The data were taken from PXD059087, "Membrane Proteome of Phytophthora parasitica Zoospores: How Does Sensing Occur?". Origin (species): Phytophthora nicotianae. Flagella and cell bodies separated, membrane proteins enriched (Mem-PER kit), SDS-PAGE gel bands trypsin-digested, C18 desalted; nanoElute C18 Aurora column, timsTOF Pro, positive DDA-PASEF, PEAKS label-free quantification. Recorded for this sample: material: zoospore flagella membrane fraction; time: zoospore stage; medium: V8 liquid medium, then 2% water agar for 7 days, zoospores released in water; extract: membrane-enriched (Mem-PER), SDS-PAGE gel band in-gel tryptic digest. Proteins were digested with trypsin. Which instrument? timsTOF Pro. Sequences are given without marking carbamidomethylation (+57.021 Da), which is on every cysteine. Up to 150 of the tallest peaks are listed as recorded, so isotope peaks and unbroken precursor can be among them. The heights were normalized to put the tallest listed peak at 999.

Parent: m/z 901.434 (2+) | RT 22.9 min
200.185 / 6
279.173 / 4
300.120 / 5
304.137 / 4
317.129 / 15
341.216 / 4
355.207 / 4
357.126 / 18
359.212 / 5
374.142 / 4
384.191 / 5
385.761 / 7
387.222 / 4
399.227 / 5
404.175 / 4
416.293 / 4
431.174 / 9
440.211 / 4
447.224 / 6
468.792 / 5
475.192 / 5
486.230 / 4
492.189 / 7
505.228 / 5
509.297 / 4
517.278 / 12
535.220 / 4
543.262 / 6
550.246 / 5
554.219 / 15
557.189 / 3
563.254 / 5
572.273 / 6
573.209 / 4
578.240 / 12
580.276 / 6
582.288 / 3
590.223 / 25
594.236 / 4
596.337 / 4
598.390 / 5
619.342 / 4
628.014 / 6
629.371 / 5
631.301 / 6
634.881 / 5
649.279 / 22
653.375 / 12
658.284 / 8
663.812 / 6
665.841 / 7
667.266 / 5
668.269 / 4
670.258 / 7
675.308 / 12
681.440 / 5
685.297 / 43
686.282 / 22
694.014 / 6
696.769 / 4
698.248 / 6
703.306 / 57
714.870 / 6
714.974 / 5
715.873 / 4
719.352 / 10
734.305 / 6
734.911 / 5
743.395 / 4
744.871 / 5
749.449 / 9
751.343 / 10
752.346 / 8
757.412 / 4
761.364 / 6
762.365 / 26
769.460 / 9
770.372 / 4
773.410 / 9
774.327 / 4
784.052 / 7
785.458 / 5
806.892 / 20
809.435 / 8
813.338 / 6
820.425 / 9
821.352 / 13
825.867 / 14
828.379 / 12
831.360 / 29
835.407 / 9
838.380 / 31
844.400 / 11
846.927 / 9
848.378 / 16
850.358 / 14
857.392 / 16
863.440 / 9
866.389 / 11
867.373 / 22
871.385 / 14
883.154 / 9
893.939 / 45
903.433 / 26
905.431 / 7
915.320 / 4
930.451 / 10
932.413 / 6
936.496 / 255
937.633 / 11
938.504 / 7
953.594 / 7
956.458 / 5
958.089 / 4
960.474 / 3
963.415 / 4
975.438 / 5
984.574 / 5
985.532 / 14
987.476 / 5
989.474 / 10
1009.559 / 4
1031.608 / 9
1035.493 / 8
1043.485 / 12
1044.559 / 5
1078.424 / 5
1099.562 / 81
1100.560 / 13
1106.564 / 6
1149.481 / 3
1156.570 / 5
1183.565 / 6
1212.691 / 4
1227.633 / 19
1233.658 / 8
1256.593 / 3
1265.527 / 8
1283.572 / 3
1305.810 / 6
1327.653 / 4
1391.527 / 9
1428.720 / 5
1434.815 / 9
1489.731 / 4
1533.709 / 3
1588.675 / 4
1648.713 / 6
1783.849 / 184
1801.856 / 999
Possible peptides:
1) NGW[Oxidation]TDLYPADVQAHAK, probability 35%
Fragment matches: 355.207 (y3) | 475.192 (b4) | 582.288 (internal PADVQA) | 590.223 (b5) | 653.375 (y6) | 675.308 (a6) | 685.297 (b6-H2O) | 686.282 (b6-NH3) | 703.306 (b6) | 714.870 (y13 2+) | 806.892 (y14-H2O 2+) | 828.379 (b15 2+) | 835.407 (y15-H2O 2+) | 936.496 (y9) | 963.415 (b8) | 1099.562 (y10) | 1100.560 (y10 M+1) | 1149.481 (b10) | 1428.720 (y13) | 1801.856 (precursor)